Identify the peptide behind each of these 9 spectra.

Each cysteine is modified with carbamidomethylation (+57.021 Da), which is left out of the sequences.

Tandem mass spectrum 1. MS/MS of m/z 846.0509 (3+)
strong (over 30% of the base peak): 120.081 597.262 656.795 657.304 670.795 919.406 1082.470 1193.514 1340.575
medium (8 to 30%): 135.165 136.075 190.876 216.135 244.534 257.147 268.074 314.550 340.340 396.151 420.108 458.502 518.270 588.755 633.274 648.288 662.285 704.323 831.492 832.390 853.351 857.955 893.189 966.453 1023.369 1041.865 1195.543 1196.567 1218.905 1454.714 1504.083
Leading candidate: TGPIQDHTGDGNFIYSQADENQK selected as M+1, probability 90%
Calculated mass: 2534.1310 Da; Intensity explained: 60%; From protein: Neuropilin-1 (NRP1, O14786); Protein's organism: Homo sapiens; Precursor neutral mass: 2535.131 Da (M+1 peak)
Assignments: 633.274 y5, 704.323 y6, 832.390 y7, 919.406 y8, 1082.470 y9, 1195.543 y10, 1193.514 b12, 597.262 b12^2, 1340.575 b13, 670.795 b13^2, 588.755 b12-NH3^2, 662.285 b13-NH3^2, 120.081 imm. F, 136.075 imm. Y

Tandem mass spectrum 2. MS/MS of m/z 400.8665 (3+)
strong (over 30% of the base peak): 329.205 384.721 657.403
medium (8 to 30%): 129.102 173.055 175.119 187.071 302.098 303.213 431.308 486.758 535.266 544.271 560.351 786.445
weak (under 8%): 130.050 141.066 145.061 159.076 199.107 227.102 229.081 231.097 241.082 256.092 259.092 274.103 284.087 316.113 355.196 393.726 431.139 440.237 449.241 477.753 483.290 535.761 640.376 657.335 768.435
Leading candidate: [Acetyl]-ADGEEPEKKR, probability 99%
Calculated mass: 1199.5782 Da; Mass error: -0.5 ppm; Intensity explained: 93%; From protein: NEDD8-activating enzyme E1 catalytic subunit (UBA3, Q8TBC4); Protein's organism: Homo sapiens; Precursor neutral mass: 1199.578 Da
Assignments: 175.119 y1, 303.213 y2, 431.308 y3, 560.351 y4, 657.403 y5, 329.205 y5^2, 786.445 y6, 393.726 y6^2, 486.758 y8^2, 544.271 y9^2, 229.081 b2, 640.376 y5-NH3, 768.435 y6-H2O, 384.721 y6-H2O^2, 449.241 y7-H2O^2, 477.753 y8-H2O^2, 535.266 y9-H2O^2, 535.761 y9-NH3^2, 145.061 internal DG-CO, 159.076 internal GE-CO, 173.055 internal DG, 187.071 internal GE, 199.107 internal EP-CO, 227.102 internal EP, 231.097 internal EE-CO, 241.082 internal EE-H2O, 259.092 internal EE, 284.087 internal DGE-H2O, 302.098 internal DGE, 316.113 internal GEE, 355.196 internal PEK, 431.139 internal DGEE, 483.290 internal PEKK

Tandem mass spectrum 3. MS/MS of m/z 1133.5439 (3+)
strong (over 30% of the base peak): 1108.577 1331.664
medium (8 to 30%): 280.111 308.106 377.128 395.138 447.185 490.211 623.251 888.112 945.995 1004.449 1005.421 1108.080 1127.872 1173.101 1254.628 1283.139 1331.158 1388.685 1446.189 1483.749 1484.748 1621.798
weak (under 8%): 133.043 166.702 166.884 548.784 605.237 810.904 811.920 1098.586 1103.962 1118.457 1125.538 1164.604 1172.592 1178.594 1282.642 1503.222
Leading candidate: CFSIDNPGYEPEVVAVHPGGDTVAIGGVDGN[Deamidated]VR, probability 90%
Calculated mass: 3397.5885 Da; Mass error: +6.3 ppm; Intensity explained: 69%; From protein: WD repeat-containing protein 1 (WDR1, O75083); Protein's organism: Homo sapiens; Precursor neutral mass: 3397.610 Da
Assignments: 1484.748 y16, 1621.798 y17, 945.995 y20^2, 1108.577 y23^2, 1173.101 y24^2, 1254.628 y25^2, 1283.139 y26^2, 1331.664 y27^2, 1388.685 y28^2, 1446.189 y29^2, 308.106 b2, 395.138 b3, 623.251 b5, 377.128 b3-H2O, 490.211 b4-H2O, 605.237 b5-H2O, 133.043 a1, 280.111 a2, 1127.872 prec-NH3^3

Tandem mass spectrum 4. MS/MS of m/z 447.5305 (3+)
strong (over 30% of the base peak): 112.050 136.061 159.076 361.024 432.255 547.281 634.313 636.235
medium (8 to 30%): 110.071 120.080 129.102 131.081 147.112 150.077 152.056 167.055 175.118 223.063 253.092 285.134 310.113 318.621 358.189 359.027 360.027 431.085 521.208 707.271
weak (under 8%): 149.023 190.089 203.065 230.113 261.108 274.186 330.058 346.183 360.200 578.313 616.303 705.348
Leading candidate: HN[Deamidated]GPNDASDGTVR, probability 99%
Calculated mass: 1339.5753 Da; Mass error: -4.2 ppm; Intensity explained: 53%; From protein: Heterogeneous nuclear ribonucleoprotein H3 (HNRNPH3, P31942); Protein's organism: Homo sapiens; Precursor neutral mass: 1339.570 Da
Assignments: 175.118 y1, 274.186 y2, 432.255 y4, 547.281 y5, 634.313 y6, 705.348 y7, 253.092 b2, 310.113 b3, 521.208 b5, 261.108 b5^2, 636.235 b6, 318.621 b6^2, 707.271 b7, 616.303 y6-H2O, 131.081 internal AS-CO, 159.076 internal AS, 203.065 internal SD, 110.071 imm. H

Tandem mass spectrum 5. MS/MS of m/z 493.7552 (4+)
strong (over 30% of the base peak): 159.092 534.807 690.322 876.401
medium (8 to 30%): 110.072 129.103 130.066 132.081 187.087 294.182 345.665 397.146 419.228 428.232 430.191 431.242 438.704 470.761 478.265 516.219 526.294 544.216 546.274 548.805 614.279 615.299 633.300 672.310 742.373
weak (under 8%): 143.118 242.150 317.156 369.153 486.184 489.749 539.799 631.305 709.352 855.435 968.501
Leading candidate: KPGSEDKLAGLWGSDHFK, probability 99%
Calculated mass: 1970.9850 Da; Mass error: +3.4 ppm; Intensity explained: 74%; From protein: Visual system homeobox 1 (VSX1, Q9NZR4); Protein's organism: Homo sapiens; Precursor neutral mass: 1970.992 Da
Assignments: 294.182 y2, 431.242 y3, 546.274 y4, 633.300 y5, 317.156 y5^2, 690.322 y6, 345.665 y6^2, 876.401 y7, 438.704 y7^2, 615.299 y17^3, 614.279 b6, 742.373 b7, 428.232 b8^2, 548.805 b11^2, 129.103 y1-H2O, 672.310 y6-H2O, 430.191 y7-NH3^2, 419.228 b8-H2O^2, 539.799 b11-H2O^2, 242.150 internal LAG, 397.146 internal GSDH, 486.184 internal PGSED, 110.072 imm. H, 159.092 imm. W

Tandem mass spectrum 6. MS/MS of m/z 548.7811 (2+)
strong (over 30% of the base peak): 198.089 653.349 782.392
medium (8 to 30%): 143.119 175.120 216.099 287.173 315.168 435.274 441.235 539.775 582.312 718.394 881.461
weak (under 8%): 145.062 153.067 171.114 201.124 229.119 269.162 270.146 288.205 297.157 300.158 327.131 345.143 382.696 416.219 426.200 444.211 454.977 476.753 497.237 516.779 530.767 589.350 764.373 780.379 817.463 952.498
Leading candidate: GSAVEAM[Oxidation]FLR, probability 99%
Calculated mass: 1095.5383 Da; Mass error: +8.5 ppm; Intensity explained: 94%; From protein: Bile acid receptor (NR1H4, Q96RI1); Protein's organism: Homo sapiens; Precursor neutral mass: 1095.548 Da
Assignments: 175.120 y1, 288.205 y2, 435.274 y3, 582.312 y4, 653.349 y5, 782.392 y6, 881.461 y7, 441.235 y7^2, 952.498 y8, 476.753 y8^2, 145.062 b2, 216.099 b3, 315.168 b4, 444.211 b5, 589.350 y5-CH4SO, 718.394 y6-CH4SO, 382.696 y6-H2O^2, 817.463 y7-CH4SO, 198.089 b3-H2O, 297.157 b4-H2O, 426.200 b5-H2O, 497.237 b6-H2O, 287.173 a4, 416.219 a5, 516.779 prec-CH4SO^2, 539.775 prec-H2O^2, 143.119 internal AV-CO, 171.114 internal AV, 201.124 internal VE-CO, 229.119 internal VE, 300.158 internal AVE

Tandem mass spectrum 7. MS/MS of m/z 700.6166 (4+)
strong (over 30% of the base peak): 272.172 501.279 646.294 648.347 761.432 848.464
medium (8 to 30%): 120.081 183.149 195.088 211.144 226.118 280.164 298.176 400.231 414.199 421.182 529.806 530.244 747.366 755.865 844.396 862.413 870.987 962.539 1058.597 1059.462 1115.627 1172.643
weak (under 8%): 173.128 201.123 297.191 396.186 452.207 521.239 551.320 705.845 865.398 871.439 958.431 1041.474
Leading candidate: GHPEPQPTNTPLSATVGGPISLFTQPR, probability 99%
Calculated mass: 2798.4351 Da; Mass error: +0.8 ppm; Intensity explained: 87%; From protein: Putative uncharacterized protein LINC02908 (LINC02908, Q6ZV77); Protein's organism: Homo sapiens; Precursor neutral mass: 2798.437 Da
Assignments: 272.172 y2, 400.231 y3, 501.279 y4, 648.347 y5, 761.432 y6, 848.464 y7, 1058.597 y9, 529.806 y9^2, 1115.627 y10, 1172.643 y11, 870.987 y17^2, 195.088 b2, 421.182 b4, 646.294 b6, 844.396 b8, 958.431 b9, 530.244 b10^2, 1041.474 b10-H2O, 521.239 b10-H2O^2, 755.865 b15-H2O^2, 173.128 internal LS-CO, 183.149 internal PL-CO, 201.123 internal LS, 211.144 internal PL, 226.118 internal PQ, 280.164 internal PLS-H2O, 298.176 internal PLS, 414.199 internal PTNT, 120.081 imm. F

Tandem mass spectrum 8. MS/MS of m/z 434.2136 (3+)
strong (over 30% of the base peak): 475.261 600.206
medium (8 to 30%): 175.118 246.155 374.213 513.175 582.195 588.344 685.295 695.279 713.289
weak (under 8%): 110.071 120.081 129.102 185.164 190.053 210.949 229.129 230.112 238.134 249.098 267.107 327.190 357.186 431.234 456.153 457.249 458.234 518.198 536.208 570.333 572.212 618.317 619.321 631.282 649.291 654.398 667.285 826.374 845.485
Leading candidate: [Acetyl]-M[Oxidation]EHGSIITQAR, probability 99%
Calculated mass: 1299.6241 Da; Mass error: -4.0 ppm; Intensity explained: 89%; From protein: Carboxy-terminal domain RNA polymerase II polypeptide A small phosphatase 2 (CTDSP2, O14595); Protein's organism: Homo sapiens; Precursor neutral mass: 1299.619 Da
Assignments: 175.118 y1, 246.155 y2, 374.213 y3, 475.261 y4, 238.134 y4^2, 588.344 y5, 845.485 y8, 190.053 b1, 456.153 b3, 513.175 b4, 600.206 b5, 713.289 b6, 826.374 b7, 229.129 y2-NH3, 357.186 y3-NH3, 457.249 y4-H2O, 458.234 y4-NH3, 570.333 y5-H2O, 536.208 b5-CH4SO, 582.195 b5-H2O, 649.291 b6-CH4SO, 695.279 b6-H2O, 572.212 a5, 685.295 a6, 230.112 internal TQ, 249.098 internal EH-H2O, 267.107 internal EH, 110.071 imm. H

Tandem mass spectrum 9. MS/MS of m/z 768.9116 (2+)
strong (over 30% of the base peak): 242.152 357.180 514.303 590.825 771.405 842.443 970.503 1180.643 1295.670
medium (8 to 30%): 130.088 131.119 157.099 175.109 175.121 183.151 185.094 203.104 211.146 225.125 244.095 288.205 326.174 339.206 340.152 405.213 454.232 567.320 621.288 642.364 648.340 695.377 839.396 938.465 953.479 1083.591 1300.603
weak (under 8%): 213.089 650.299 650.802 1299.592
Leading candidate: LQDPIQAEQPELR, probability 99%
Calculated mass: 1535.7944 Da; Mass error: +9.3 ppm; Intensity explained: 85%; From protein: T-box transcription factor TBX22 (TBX22, Q9Y458); Protein's organism: Homo sapiens; Precursor neutral mass: 1535.809 Da
Assignments: 175.121 y1, 288.205 y2, 514.303 y4, 642.364 y5, 771.405 y6, 842.443 y7, 970.503 y8, 1083.591 y9, 1180.643 y10, 590.825 y10^2, 1295.670 y11, 648.340 y11^2, 242.152 b2, 357.180 b3, 454.232 b4, 567.320 b5, 695.377 b6, 953.479 y8-NH3, 225.125 b2-NH3, 340.152 b3-NH3, 183.151 internal PI-CO, 185.094 internal DP-CO, 211.146 internal PI, 213.089 internal DP, 244.095 internal QD, 326.174 internal DPI, 339.206 internal PIQ

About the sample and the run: Source species: Homo sapiens. Proteins were subjected to digestion with trypsin. Peptide fragmentation: HCD.